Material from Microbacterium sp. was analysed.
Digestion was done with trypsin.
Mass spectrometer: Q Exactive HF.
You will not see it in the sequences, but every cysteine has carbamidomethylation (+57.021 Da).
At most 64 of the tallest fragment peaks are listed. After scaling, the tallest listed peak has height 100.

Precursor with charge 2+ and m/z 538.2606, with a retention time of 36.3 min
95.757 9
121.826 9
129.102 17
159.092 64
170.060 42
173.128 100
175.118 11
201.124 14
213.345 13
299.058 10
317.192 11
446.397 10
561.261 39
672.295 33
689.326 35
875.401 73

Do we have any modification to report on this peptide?
None.

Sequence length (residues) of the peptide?
9 residues long.

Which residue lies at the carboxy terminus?
Arginine, i.e. R.

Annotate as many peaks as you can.
175.118  y1
317.192  y3
561.261  y5
689.326  y6
875.401  y7
201.124  b2
672.295  y6-NH3
173.128  a2
159.092  Imm-W

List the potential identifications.
TVWQEDAAR - 99%